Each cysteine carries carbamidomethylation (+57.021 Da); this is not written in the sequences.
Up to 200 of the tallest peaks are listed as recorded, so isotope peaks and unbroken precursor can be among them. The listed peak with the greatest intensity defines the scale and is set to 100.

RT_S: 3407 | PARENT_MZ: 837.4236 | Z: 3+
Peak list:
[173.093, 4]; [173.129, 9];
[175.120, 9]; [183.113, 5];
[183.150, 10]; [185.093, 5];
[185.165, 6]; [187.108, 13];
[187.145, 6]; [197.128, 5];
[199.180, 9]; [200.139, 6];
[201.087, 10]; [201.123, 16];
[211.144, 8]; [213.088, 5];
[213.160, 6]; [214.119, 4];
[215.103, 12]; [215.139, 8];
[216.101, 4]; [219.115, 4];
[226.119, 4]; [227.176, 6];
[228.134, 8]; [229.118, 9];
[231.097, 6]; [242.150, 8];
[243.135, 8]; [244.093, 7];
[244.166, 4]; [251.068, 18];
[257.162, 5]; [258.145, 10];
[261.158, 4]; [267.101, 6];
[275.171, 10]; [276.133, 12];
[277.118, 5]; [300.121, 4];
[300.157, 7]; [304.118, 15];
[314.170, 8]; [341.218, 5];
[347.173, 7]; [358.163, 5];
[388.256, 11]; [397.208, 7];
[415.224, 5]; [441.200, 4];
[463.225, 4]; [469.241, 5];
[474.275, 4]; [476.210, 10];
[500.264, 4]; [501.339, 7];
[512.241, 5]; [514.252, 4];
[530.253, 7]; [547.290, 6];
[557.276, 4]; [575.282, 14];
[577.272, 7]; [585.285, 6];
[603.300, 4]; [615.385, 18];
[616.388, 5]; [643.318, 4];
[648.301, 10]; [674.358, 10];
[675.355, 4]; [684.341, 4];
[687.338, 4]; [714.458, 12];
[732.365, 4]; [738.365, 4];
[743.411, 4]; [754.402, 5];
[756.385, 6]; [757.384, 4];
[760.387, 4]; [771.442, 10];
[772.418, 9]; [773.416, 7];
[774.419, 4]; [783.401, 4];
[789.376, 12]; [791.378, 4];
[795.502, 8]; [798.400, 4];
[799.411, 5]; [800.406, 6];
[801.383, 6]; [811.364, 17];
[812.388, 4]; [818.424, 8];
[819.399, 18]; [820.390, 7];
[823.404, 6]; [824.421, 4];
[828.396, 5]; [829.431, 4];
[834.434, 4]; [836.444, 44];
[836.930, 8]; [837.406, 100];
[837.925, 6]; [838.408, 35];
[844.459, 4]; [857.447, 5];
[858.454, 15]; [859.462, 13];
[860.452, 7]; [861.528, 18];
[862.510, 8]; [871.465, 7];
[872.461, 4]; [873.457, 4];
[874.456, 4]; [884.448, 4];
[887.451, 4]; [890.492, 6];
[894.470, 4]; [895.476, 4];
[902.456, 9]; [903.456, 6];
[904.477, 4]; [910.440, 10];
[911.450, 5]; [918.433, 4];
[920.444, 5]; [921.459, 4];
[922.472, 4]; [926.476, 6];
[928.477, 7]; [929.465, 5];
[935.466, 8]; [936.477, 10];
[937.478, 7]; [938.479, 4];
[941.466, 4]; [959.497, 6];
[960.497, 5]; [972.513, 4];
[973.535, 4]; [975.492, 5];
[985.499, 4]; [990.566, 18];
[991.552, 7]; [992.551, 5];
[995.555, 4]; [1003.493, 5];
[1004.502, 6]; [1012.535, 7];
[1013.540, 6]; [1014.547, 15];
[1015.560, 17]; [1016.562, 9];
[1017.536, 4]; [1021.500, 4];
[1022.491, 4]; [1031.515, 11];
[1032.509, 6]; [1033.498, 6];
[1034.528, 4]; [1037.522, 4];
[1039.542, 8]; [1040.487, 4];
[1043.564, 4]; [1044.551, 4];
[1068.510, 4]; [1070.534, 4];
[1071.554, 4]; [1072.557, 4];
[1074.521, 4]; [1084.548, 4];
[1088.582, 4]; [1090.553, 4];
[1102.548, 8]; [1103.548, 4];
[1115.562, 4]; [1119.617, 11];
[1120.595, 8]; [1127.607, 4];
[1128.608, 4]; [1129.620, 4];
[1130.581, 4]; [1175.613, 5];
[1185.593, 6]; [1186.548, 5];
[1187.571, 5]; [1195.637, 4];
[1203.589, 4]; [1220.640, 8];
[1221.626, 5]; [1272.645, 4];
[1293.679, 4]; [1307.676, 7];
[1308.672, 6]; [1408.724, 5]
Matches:
- AGFAEVVDLEATSTEEFVNLIQK, probability 99%
PTMs: none
Elemental formula: C112H176N26O39
Monoisotopic mass: 2509.2588 Da
Error: -3.9 ppm
Intensity explained: 23%
Cleavages seen: 19 of 22
Peak assignments: 257.16 = y2-H2O; 258.15 = y2-NH3; 275.17 = y2; 276.13 = b3; 300.16 = int(AEV); 314.17 = int(VVD); 341.22 = int(NLI); 347.17 = b4; 358.16 = int(DLE); 388.26 = y3; 476.21 = b5; 501.34 = y4; 547.29 = a6; 557.28 = b6-H2O; 575.28 = b6; 615.39 = y5; 616.39 = y5 13C; 674.36 = b7; 714.46 = y6; 789.38 = b8; 861.53 = y7; 884.45 = b9-H2O; 902.46 = b9; 903.46 = b9 13C; 910.44 = y16-NH3^2; 959.50 = y17-H2O^2; 973.54 = y8-NH3; 990.57 = y8; 1031.52 = b10; 1032.51 = b10 13C; 1084.55 = b11-H2O; 1102.55 = b11; 1103.55 = b11 13C; 1119.62 = y9; 1185.59 = b12-H2O; 1203.59 = b12; 1220.64 = y10; 1307.68 = y11; 1308.67 = y11 13C; 1408.72 = y12

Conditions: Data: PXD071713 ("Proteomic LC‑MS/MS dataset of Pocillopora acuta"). The sample was obtained from Pocillopora acuta. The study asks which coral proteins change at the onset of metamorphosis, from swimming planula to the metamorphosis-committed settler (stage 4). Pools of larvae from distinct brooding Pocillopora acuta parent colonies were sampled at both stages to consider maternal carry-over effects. Pools of 10 larvae extracted with TFA and neutralised with Tris, reduced (TCEP), alkylated (chloroacetamide), trypsin-digested and C18-desalted. NanoLC on CSH C18 with a 45 min gradient, Q Exactive HF, positive ESI, Top20 DDA. Conditions of this sample: material: whole larvae (pool of 10); time: planula larva. The sample was digested using trypsin. The measurements used Q Exactive HF as the mass spectrometer and HCD for fragmentation.